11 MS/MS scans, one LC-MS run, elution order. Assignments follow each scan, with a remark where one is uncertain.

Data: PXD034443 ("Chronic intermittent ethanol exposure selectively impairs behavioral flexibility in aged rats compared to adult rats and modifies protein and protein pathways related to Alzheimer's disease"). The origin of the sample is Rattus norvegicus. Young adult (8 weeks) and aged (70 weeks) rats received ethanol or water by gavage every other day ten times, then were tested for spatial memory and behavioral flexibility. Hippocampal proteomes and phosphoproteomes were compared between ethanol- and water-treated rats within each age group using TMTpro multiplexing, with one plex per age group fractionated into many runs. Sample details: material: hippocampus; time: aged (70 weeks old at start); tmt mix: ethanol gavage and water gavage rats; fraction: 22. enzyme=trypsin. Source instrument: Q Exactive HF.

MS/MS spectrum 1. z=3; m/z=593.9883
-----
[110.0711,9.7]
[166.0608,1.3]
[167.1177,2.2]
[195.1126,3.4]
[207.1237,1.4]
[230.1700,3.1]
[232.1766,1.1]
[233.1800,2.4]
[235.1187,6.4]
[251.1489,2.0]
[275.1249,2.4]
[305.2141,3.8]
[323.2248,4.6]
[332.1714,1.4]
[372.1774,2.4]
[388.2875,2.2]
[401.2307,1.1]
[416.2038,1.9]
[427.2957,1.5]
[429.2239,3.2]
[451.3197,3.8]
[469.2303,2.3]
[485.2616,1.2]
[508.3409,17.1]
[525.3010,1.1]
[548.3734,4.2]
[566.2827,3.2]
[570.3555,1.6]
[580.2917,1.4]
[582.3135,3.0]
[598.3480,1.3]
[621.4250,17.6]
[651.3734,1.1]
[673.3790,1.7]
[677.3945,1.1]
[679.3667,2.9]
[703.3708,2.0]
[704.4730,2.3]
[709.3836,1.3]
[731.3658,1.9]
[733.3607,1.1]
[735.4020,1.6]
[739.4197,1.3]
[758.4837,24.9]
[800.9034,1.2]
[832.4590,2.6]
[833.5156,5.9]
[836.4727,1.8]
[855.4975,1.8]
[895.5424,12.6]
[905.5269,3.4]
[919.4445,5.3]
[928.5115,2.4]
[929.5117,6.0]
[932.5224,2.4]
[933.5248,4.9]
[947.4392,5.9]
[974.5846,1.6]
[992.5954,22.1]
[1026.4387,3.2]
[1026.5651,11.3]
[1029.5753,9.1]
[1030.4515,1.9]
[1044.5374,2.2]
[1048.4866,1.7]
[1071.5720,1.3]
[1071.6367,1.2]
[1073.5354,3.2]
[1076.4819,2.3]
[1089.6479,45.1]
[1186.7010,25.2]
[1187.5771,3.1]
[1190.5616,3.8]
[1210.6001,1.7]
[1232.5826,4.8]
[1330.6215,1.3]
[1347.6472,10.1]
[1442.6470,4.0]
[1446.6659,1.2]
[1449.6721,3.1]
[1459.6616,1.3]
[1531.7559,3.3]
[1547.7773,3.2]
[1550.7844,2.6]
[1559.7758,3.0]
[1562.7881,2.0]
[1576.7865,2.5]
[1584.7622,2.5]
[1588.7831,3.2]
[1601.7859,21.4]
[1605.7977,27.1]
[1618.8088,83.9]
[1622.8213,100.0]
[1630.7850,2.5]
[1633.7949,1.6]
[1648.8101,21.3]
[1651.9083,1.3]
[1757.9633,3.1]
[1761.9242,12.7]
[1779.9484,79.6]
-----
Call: [TMTpro]-FQESEERPK[TMTpro] with a sodium ion in place of a proton (+21.982 Da); the site is not settled
Match probability: 30%
Close rivals: [TMTpro]-PEDWDERPK[TMTpro] [10%]
More than one peptide fits the precursor and some of the fragments.
Explained peaks for the leading candidate: y1 at 451.3197 | y2 at 548.3734 | y3 at 704.4730 | y4 at 833.5156 | y6++ at 525.3010 | b3 at 731.3658 | b5 at 947.4392 | b6 at 1076.4819 | b7 at 1232.5826 | a3 at 703.3708 | a5 at 919.4445 | a6 at 1048.4866 | precursor at 1779.9484 | whole tag at 305.2141

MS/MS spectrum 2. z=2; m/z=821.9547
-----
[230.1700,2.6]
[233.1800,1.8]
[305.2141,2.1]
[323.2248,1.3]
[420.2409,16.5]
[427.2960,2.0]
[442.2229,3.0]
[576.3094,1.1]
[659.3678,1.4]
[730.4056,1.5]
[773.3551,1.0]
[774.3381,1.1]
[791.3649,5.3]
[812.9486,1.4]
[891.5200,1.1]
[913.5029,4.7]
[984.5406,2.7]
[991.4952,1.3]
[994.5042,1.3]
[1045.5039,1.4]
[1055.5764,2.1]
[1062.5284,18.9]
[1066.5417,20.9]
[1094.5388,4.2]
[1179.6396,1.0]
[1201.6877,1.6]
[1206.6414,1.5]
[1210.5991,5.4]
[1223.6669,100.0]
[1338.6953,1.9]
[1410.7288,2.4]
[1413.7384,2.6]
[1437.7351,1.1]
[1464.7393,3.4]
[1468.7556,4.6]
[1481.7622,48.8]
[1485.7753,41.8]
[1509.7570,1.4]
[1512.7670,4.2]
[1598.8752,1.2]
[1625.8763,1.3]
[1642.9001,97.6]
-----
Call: no confident match

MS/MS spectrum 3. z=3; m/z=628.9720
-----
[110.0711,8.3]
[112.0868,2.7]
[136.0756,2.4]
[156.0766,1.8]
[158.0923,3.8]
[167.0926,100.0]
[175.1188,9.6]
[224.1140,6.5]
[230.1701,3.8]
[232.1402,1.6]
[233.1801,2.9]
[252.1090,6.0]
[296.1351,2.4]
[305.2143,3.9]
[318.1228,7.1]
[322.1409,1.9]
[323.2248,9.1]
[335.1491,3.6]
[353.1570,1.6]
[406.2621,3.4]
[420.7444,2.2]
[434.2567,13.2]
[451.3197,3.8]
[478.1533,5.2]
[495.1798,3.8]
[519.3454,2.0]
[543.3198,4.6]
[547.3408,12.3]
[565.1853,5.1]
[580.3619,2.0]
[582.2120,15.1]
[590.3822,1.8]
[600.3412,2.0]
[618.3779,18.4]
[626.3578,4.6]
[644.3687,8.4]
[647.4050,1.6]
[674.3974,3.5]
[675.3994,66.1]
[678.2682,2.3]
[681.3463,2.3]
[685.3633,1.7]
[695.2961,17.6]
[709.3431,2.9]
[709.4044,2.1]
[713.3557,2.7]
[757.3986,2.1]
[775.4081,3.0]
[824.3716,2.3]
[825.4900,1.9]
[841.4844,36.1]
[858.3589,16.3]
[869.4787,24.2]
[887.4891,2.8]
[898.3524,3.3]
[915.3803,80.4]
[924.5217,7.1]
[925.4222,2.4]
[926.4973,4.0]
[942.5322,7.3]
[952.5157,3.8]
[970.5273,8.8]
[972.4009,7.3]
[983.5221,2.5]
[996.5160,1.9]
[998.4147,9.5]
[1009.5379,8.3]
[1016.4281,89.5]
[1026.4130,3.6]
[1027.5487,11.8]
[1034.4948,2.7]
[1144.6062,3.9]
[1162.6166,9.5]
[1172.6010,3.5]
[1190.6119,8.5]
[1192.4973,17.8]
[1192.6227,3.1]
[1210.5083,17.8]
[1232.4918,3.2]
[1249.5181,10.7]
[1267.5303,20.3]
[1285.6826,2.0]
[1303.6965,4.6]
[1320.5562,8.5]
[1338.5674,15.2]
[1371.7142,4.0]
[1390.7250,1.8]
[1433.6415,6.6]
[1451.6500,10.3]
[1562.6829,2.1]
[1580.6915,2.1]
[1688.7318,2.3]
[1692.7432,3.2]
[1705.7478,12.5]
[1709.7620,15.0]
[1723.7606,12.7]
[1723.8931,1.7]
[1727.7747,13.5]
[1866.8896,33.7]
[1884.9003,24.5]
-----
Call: [TMTpro]-ELAGH[Carbamidomethyl]TGYLSC[Carbamidomethyl]C[Carbamidomethyl]R
Match probability: 90%
Precursor mass error: -0.1 ppm | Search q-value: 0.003
Explained peaks: y1 at 175.1188 | y2 at 335.1491 | y3 at 495.1798 | y4 at 582.2120 | y5 at 695.2961 | y6 at 858.3589 | y7 at 915.3803 | y8 at 1016.4281 | y9 at 1210.5083 | y10 at 1267.5303 | y11 at 1338.5674 | y12 at 1451.6500 | b1 at 434.2567 | b2 at 547.3408 | b3 at 618.3779 | b4 at 675.3994 | b5 at 869.4787 | b6 at 970.5273 | b7 at 1027.5487 | b8 at 1190.6119 | b9 at 1303.6965 | b10 at 1390.7250 | y1-NH3 at 158.0923 | y2-NH3 at 318.1228 | y3-NH3 at 478.1533 | y4-NH3 at 565.1853 | y5-NH3 at 678.2682 | y7-NH3 at 898.3524 | y8-H2O at 998.4147 | y9-H2O at 1192.4973 | y10-H2O at 1249.5181 | y11-H2O at 1320.5562 | y12-H2O at 1433.6415 | b6-H2O at 952.5157 | b7-H2O at 1009.5379 | b8-H2O at 1172.6010 | b9-H2O at 1285.6826 | a1 at 406.2621 | a2 at 519.3454 | a3 at 590.3822 | a4 at 647.4050 | a5 at 841.4844 | a6 at 942.5322 | a8 at 1162.6166 | precursor at 1884.9003 | internal GH[Carbamidomethyl]-CO at 224.1140 | internal GH[Carbamidomethyl] at 252.1090 | internal H[Carbamidomethyl]T at 296.1351 | internal TGY at 322.1409 | internal GH[Carbamidomethyl]T at 353.1570 | Imm-H at 110.0711 | Imm-R-NH3 at 112.0868 | Imm-Y at 136.0756 | whole tag at 305.2143

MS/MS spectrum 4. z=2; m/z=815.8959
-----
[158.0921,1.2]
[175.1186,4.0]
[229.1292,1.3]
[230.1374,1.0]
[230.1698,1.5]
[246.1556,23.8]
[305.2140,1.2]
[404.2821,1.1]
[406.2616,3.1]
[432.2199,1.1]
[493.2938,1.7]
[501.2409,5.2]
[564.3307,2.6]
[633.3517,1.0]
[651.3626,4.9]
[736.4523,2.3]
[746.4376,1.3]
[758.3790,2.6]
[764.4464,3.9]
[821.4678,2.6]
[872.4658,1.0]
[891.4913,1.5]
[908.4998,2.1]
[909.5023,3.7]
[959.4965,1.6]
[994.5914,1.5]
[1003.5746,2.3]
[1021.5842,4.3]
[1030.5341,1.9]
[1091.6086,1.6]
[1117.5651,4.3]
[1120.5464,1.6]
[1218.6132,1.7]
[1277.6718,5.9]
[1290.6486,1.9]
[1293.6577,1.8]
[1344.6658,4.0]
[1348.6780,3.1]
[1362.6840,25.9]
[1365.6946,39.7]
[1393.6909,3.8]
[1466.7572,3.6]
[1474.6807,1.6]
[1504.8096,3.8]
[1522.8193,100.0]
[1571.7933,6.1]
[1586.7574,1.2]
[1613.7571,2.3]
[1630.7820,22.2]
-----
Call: [TMTpro]-QLEEAEEEATR plus a sodium ion in place of a proton (+21.982 Da), site not determined
Match probability: 35%
Explained peaks: y1 at 175.1186 | y1-NH3 at 158.0921 | precursor at 1630.7820 | whole tag at 305.2140

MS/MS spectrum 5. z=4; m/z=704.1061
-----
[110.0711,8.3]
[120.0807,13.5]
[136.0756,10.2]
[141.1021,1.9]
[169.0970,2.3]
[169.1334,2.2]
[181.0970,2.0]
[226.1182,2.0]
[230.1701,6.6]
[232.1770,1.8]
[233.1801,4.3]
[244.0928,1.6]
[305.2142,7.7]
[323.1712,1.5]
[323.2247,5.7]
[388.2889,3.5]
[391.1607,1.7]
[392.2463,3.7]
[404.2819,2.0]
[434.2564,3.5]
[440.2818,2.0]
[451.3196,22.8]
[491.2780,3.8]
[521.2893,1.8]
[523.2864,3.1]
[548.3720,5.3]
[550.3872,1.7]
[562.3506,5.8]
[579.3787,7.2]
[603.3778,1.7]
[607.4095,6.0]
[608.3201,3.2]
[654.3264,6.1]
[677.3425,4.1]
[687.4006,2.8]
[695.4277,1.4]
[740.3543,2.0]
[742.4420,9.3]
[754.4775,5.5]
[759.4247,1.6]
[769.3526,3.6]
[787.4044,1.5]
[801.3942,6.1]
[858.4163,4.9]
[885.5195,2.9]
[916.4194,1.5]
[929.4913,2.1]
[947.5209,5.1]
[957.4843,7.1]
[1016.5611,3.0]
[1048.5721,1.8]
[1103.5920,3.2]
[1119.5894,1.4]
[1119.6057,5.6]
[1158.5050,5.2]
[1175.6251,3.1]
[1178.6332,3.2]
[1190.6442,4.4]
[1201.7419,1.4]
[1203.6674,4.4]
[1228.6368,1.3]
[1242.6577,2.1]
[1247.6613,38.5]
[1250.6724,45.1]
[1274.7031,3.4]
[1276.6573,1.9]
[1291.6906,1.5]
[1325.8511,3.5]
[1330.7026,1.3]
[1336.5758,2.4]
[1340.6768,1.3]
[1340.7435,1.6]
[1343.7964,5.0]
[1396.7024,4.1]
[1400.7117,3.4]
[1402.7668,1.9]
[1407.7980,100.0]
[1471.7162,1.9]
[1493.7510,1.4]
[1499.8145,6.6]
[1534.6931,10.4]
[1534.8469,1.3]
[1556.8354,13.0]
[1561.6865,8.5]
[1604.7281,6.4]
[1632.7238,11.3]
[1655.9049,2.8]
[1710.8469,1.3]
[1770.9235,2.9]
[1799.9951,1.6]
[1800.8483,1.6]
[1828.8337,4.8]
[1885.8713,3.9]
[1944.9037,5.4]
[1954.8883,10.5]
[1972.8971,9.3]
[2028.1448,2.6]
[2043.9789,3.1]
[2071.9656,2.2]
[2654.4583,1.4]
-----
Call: unassigned

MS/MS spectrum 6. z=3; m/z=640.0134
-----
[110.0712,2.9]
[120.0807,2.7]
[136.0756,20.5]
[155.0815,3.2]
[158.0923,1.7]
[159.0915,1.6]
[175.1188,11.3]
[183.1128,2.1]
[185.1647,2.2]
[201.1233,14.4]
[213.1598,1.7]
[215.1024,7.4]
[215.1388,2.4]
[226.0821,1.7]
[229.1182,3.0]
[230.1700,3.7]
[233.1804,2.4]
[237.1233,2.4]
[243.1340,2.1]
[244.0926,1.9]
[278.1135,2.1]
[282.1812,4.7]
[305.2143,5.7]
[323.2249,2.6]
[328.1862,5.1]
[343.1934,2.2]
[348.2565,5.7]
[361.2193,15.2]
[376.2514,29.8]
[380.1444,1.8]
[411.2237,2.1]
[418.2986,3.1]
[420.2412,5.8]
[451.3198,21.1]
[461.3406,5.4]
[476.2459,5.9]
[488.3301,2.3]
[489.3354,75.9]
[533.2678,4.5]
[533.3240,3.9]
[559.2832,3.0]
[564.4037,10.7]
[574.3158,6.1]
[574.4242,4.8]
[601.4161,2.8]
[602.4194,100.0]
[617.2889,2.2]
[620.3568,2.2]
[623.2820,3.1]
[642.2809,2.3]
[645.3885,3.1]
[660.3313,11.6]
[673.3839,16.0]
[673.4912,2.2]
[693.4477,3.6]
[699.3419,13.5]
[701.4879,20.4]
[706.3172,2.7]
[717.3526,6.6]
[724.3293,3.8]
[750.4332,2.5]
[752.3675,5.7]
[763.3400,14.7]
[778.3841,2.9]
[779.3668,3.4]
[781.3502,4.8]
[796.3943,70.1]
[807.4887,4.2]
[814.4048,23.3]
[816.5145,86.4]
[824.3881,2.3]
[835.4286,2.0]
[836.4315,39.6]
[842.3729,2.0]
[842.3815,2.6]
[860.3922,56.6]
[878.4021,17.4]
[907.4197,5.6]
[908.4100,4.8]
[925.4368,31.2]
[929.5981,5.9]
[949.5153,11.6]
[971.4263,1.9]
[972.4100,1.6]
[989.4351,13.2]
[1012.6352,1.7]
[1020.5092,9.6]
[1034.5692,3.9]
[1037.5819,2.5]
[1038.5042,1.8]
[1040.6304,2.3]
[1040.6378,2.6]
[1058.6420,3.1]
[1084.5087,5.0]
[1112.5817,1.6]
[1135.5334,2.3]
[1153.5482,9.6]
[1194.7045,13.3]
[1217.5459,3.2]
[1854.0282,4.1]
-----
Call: [TMTpro]-AILVDLEPGT[Dehydrated]M[Oxidation]DSVR
Match probability: 40%
Close rivals: [TMTpro]-AILVDLE[Dehydrated]PGTM[Oxidation]DSVR [10%]
These differ only in where the modification sits.
Explained peaks for the leading candidate: y1 at 175.1188 | y3 at 361.2193 | y4 at 476.2459 | y5 at 623.2820 | y6 at 706.3172 | y7 at 763.3400 | y8 at 860.3922 | y9 at 989.4351 | y11 at 1217.5459 | b1 at 376.2514 | b2 at 489.3354 | b3 at 602.4194 | b4 at 701.4879 | b5 at 816.5145 | b6 at 929.5981 | b7 at 1058.6420 | y1-NH3 at 158.0923 | y5-CH4SO at 559.2832 | y7-CH4SO at 699.3419 | y8-CH4SO at 796.3943 | y8-H2O at 842.3815 | y9-CH4SO at 925.4368 | y9-H2O at 971.4263 | y9-NH3 at 972.4100 | y10-H2O at 1084.5087 | y11-CH4SO at 1153.5482 | b7-H2O at 1040.6304 | b9-H2O at 1194.7045 | a1 at 348.2565 | a2 at 461.3406 | a3 at 574.4242 | a4 at 673.4912 | internal PG at 155.0815 | internal LV-CO at 185.1647 | internal DL-CO at 201.1233 | internal LV at 213.1598 | internal VD at 215.1024 | internal LE-CO at 215.1388 | internal DL at 229.1182 | internal LE at 243.1340 | internal LVD at 328.1862 | whole tag at 305.2143

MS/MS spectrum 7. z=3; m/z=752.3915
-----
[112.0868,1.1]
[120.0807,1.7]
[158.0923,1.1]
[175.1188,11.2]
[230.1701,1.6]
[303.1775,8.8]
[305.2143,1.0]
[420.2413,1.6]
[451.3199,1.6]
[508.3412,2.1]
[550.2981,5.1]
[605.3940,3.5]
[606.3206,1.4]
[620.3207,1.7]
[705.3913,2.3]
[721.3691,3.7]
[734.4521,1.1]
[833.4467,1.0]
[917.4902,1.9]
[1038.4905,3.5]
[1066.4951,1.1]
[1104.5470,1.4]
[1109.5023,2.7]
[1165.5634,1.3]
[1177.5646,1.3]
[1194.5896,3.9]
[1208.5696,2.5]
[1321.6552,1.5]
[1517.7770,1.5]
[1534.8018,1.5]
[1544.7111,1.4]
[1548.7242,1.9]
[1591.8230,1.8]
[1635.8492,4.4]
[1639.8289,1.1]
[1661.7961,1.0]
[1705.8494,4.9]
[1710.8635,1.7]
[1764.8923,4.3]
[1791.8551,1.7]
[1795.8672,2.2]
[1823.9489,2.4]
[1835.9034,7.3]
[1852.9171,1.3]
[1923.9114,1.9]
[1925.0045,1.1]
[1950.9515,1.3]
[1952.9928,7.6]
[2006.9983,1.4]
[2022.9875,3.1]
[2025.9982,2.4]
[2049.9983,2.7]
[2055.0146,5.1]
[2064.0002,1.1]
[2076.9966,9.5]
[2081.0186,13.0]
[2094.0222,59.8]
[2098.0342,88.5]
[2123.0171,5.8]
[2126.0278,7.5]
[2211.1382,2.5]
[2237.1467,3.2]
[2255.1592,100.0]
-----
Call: no peptide assigned

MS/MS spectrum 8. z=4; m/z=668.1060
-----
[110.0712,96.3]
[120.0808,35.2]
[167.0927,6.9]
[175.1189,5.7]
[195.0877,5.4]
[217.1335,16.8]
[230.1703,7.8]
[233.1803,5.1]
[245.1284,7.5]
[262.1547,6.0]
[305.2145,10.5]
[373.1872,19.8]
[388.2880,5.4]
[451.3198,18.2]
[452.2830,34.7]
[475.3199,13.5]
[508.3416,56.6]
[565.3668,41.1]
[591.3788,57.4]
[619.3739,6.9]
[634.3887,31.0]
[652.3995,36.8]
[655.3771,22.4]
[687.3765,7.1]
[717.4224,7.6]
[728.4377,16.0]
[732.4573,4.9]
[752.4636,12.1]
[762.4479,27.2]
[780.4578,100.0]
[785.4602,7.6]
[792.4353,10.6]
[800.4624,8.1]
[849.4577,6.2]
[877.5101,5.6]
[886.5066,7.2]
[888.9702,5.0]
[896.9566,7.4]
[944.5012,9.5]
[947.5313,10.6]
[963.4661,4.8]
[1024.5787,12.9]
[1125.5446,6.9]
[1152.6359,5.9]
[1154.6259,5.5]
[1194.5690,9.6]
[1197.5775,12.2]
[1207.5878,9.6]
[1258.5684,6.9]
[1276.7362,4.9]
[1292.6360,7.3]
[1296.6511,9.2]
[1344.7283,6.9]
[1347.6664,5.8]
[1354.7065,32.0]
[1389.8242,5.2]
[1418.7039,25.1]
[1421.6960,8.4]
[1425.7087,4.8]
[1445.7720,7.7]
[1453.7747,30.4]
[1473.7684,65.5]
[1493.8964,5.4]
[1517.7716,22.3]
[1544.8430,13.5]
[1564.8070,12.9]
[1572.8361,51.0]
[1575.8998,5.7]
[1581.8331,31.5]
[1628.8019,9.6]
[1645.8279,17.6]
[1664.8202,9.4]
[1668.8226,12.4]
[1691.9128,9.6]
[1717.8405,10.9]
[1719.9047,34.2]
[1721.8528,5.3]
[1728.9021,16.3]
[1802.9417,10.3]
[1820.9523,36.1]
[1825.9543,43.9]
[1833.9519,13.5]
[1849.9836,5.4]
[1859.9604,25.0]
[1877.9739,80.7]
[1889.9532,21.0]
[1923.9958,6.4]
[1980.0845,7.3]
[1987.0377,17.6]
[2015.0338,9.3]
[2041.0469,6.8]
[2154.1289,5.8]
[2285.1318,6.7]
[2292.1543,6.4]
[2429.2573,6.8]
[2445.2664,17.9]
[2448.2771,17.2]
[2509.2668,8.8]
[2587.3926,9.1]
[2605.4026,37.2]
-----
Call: [TMTpro]-FLSQPFQVAEVFTGHM[Oxidation]GK[TMTpro] with a sodium ion in place of a proton (+21.982 Da) (unlocalised)
Match probability: 90%
Explained peaks: y1 at 451.3198 | y2 at 508.3416 | y3 at 655.3771 | y4 at 792.4353 | y5 at 849.4577 | y9 at 1347.6664 | y10 at 1418.7039 | y11 at 1517.7716 | y12 at 1645.8279 | y13++ at 896.9566 | y14 at 1889.9532 | b1 at 452.2830 | b2 at 565.3668 | b3 at 652.3995 | b4 at 780.4578 | b5 at 877.5101 | b6 at 1024.5787 | b7 at 1152.6359 | b10 at 1473.7684 | b11 at 1572.8361 | b12 at 1719.9047 | b13 at 1820.9523 | b14 at 1877.9739 | b15 at 2015.0338 | y3-CH4SO at 591.3788 | y4-CH4SO at 728.4377 | y5-CH4SO at 785.4602 | y6-CH4SO at 886.5066 | y10-CH4SO at 1354.7065 | y11-CH4SO at 1453.7747 | y12-CH4SO at 1581.8331 | y12-NH3 at 1628.8019 | y13-CH4SO at 1728.9021 | y14-CH4SO at 1825.9543 | y16-CH4SO at 2041.0469 | y17-CH4SO at 2154.1289 | b3-H2O at 634.3887 | b4-H2O at 762.4479 | b13-H2O at 1802.9417 | b14-H2O at 1859.9604 | a4 at 752.4636 | a10 at 1445.7720 | a11 at 1544.8430 | a12 at 1691.9128 | a14 at 1849.9836 | a15 at 1987.0377 | internal GH-CO at 167.0927 | internal GH at 195.0877 | internal PF-CO at 217.1335 | internal PF at 245.1284 | internal QPF at 373.1872 | Imm-H at 110.0712 | Imm-F at 120.0808 | whole tag at 305.2145

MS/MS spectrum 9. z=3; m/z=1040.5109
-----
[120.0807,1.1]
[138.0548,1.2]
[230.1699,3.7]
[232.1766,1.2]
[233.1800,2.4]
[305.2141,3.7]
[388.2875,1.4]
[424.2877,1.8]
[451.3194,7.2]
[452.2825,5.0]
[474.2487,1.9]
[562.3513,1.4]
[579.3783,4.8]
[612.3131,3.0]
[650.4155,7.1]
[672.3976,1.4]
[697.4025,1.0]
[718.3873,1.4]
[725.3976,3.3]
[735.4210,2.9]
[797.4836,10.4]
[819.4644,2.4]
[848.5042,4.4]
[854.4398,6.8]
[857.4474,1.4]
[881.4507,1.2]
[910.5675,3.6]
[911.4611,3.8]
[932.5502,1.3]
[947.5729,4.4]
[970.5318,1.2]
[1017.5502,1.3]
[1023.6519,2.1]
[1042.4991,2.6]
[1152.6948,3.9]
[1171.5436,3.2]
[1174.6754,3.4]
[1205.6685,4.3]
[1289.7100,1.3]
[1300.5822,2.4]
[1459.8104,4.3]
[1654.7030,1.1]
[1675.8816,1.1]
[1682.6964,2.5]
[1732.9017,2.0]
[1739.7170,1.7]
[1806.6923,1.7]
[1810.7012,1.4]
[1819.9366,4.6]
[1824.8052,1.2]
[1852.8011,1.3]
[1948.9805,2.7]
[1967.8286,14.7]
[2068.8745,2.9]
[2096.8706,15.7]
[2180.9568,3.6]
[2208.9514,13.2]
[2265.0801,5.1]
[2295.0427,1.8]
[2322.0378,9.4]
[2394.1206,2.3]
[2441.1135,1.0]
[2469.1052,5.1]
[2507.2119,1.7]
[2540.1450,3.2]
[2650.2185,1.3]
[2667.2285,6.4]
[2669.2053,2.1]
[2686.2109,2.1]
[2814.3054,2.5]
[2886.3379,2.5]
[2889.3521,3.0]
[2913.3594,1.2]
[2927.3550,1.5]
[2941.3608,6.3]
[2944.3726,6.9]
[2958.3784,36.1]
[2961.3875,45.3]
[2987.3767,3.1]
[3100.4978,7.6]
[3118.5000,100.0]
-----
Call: [TMTpro]-FC[Carbamidomethyl]LEGMEESGSEGLDELIFAQK[TMTpro] + a sodium ion in place of a proton (+21.982 Da) (site open)
Match probability: 90%
Explained peaks: y1 at 451.3194 | y2 at 579.3783 | y3 at 650.4155 | y4 at 797.4836 | y5 at 910.5675 | y6 at 1023.6519 | y7 at 1152.6948 | y12 at 1675.8816 | y13 at 1732.9017 | y14 at 1819.9366 | y15 at 1948.9805 | b1 at 452.2825 | b2 at 612.3131 | b3 at 725.3976 | b4 at 854.4398 | b5 at 911.4611 | b6 at 1042.4991 | b7 at 1171.5436 | b8 at 1300.5822 | b12 at 1682.6964 | b13 at 1739.7170 | b14 at 1852.8011 | b15 at 1967.8286 | b16 at 2096.8706 | b21 at 2669.2053 | y2-NH3 at 562.3513 | y21-H2O at 2650.2185 | a1 at 424.2877 | a3 at 697.4025 | a12 at 1654.7030 | a14 at 1824.8052 | a16 at 2068.8745 | Imm-F at 120.0807 | whole tag at 305.2141

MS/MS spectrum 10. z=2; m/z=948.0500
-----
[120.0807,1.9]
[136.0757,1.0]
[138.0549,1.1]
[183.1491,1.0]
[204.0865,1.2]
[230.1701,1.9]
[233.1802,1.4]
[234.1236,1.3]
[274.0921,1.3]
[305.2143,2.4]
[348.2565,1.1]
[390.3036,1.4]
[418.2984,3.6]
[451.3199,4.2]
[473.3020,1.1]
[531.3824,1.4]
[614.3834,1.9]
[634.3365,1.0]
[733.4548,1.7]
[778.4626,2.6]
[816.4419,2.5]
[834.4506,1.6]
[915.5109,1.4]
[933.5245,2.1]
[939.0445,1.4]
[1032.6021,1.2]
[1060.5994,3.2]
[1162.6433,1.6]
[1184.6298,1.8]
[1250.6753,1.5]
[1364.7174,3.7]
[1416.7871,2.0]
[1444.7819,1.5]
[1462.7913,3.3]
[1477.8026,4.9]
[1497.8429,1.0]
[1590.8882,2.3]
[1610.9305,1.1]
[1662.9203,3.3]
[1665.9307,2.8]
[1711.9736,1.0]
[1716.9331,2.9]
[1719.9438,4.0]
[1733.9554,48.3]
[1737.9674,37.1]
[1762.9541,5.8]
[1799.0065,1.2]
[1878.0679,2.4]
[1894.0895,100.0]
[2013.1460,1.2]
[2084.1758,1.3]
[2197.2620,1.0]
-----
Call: [TMTpro]-LINSMVAEFLK[TMTpro] and a sodium ion in place of a proton (+21.982 Da), position not fixed by the fragments
Match probability: 40%
Explained peaks: y1 at 451.3199 | y6 at 1032.6021 | y8 at 1250.6753 | y9 at 1364.7174 | y10 at 1477.8026 | b1 at 418.2984 | b2 at 531.3824 | b8 at 1184.6298 | b10 at 1444.7819 | a1 at 390.3036 | a10 at 1416.7871 | precursor-H2O++ at 939.0445 | Imm-F at 120.0807 | whole tag at 305.2143

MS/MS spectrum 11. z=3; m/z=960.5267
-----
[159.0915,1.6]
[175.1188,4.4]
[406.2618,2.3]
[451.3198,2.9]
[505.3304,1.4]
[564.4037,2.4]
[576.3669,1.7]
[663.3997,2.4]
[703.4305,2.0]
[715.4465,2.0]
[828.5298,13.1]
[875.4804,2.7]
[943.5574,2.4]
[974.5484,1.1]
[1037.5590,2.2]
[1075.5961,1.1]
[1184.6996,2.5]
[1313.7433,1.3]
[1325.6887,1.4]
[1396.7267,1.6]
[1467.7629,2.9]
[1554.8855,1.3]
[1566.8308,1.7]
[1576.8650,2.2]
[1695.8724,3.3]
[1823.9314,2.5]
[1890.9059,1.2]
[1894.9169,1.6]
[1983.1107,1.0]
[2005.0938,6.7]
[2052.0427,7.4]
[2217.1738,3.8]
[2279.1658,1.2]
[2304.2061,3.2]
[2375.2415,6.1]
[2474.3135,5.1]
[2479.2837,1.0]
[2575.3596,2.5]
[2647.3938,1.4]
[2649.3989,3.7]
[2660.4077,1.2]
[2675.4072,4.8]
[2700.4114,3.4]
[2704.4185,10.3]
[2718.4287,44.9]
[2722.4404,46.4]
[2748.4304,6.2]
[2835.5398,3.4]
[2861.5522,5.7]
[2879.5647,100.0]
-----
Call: [TMTpro]-TVASPDVTVEAAVEQIDIGGVTLLR, carrying a sodium ion in place of a proton (+21.982 Da) at an undetermined site
Match probability: 90%
Explained peaks: y1 at 175.1188 | y7 at 715.4465 | y8 at 828.5298 | y9 at 943.5574 | y11 at 1184.6996 | y12 at 1313.7433 | y15 at 1554.8855 | y19 at 2005.0938 | y21 at 2217.1738 | y22 at 2304.2061 | y23 at 2375.2415 | y24 at 2474.3135 | b1 at 406.2618 | b2 at 505.3304 | b3 at 576.3669 | b4 at 663.3997 | b6 at 875.4804 | b7 at 974.5484 | b8 at 1075.5961 | b10 at 1325.6887 | b11 at 1396.7267 | b12 at 1467.7629 | b13 at 1566.8308 | b14 at 1695.8724 | b15 at 1823.9314 | b17 at 2052.0427 | b20 at 2279.1658 | b22 at 2479.2837 | b23-NH3 at 2575.3596 | precursor at 2879.5647